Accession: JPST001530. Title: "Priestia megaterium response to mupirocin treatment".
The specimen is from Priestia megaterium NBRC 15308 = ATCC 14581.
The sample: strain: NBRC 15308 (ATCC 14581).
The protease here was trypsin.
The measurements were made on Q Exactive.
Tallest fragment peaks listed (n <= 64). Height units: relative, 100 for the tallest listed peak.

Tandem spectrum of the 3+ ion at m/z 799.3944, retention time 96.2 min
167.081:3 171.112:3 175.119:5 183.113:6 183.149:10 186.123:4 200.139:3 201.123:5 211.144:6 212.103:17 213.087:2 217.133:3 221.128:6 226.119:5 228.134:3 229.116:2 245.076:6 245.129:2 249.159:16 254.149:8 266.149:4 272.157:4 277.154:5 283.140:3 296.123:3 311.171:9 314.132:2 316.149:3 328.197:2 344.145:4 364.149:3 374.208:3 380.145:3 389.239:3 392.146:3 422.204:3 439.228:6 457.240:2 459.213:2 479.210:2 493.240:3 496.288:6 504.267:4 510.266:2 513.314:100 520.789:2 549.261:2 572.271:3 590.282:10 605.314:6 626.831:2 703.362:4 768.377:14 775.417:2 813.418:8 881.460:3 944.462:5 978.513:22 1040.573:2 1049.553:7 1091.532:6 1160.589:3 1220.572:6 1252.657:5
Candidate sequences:
  YISDIEGMPNVQAPIYTDIEK, 90%
Modified residues: none
Monoisotopic mass: 2395.1617 Da
Bond coverage: 9 of 20
From protein: 4-hydroxy-tetrahydrodipicolinate reductase (dapB, A0A0B6AVA7)
Measured neutral mass: 2395.161 Da
Ions assigned:
- a2+, 249.159
- b2+, 277.154
- internal PNV, 311.171
- internal ISD, 316.149
- internal PIY, 374.208
- internal YTD, 380.145
- y3+, 389.239
- internal PNVQ, 439.228
- b4+, 479.210
- y4+, 504.267
- internal PNVQA, 510.266
- internal PIYTD, 590.282
- y5+, 605.314
- internal PIYTDI, 703.362
- y6+, 768.377
- y7+, 881.460
- y8+, 978.513
- y9+, 1049.553
- y10-NH3+, 1160.589